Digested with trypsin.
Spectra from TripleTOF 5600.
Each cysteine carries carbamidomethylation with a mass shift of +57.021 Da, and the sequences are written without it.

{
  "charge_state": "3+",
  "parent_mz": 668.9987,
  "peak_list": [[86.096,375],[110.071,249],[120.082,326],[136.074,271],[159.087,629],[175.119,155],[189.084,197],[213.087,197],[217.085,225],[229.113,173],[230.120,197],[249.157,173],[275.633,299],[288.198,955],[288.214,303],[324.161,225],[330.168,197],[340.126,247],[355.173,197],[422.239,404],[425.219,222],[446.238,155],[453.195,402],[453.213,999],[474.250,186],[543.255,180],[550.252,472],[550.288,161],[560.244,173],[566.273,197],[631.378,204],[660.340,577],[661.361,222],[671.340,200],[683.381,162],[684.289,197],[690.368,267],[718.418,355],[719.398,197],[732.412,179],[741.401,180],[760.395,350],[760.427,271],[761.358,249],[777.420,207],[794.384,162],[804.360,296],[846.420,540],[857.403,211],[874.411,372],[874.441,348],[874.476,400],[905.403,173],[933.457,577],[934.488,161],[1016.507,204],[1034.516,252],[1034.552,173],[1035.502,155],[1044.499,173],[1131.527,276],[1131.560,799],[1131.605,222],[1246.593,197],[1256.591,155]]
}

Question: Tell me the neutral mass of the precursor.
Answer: By the relation M = (m/z − 1.00728) × 3, M is 2003.974 Da.

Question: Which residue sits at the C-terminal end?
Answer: R (arginine).

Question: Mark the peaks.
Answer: b4+ = 453.213, y2+ = 288.198, y9+ = 1131.560, y5+ = 660.340, y7+ = 933.457, y6+ = 846.420, b5+ = 550.252, PPLN internal = 422.239, immonium L/I = 86.096, b7+ = 760.395, b8+ = 874.441, b5++ = 275.633, y8+ = 1034.516, immonium H = 110.071, b3+ = 340.126, b6++ = 324.161, b8-NH3+ = 857.403, y8-H2O+ = 1016.507, y11-NH3++ = 671.340, y9++ = 566.273, y16++ = 934.488, y1+ = 175.119

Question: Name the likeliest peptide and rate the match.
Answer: HSDLPPLNPTSWWADLR
Probability: 99%

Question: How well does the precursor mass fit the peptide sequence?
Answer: The expected m/z is 669.0024, making the error -5.5 ppm.

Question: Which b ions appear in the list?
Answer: b3, b4, b5, b6, b7 and b8.